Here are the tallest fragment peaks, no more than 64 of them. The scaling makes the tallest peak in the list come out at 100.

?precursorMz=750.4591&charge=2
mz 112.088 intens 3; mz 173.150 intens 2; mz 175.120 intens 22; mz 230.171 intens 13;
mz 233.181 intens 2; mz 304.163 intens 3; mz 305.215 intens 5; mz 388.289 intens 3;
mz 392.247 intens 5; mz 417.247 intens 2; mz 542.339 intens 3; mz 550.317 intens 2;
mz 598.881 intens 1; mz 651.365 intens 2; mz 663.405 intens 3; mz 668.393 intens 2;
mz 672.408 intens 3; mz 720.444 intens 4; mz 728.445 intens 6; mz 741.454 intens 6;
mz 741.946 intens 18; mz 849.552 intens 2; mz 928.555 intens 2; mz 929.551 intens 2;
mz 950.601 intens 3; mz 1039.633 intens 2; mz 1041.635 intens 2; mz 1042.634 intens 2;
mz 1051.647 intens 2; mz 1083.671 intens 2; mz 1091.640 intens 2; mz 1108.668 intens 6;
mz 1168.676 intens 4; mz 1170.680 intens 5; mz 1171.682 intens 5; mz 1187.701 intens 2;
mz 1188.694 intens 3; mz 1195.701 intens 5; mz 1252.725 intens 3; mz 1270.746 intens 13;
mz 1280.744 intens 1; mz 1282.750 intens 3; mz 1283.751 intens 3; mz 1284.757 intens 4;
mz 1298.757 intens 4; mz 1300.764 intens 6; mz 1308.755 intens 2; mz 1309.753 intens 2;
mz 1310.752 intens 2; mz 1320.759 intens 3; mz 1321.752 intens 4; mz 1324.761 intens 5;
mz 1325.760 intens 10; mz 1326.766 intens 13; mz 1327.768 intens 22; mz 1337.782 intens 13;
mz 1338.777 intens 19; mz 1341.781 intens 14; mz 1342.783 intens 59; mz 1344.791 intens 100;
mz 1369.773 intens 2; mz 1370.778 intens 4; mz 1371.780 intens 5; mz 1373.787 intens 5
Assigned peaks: y1 (175.120), y2 (304.163), y3 (417.247), y4 (849.552), y5 (950.601), y6 (1051.647), y7 (1108.668), b1 (392.247), b3 (550.317), b4 (651.365), b5 (1083.671), b5²⁺ (542.339), b6²⁺ (598.881), b7²⁺ (663.405), y7-NH3 (1091.640), p-H2O²⁺ (741.454), p-NH3²⁺ (741.946), R-NH3 immonium (112.088), tag ion (305.215)
Candidate peptides:
#1 [TMTpro]-SGTTK[TMTpro]IER, probability 99%
Mass error: +4.8 ppm
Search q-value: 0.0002
Order taken from the database: none

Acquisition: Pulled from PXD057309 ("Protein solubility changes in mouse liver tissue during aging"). Taxon: Mus musculus. Recorded for this sample: run type: fraction series; material: liver; fraction: 40. Proteolysis: trypsin. Which instrument and fragmentation? Orbitrap Exploris 480 and HCD.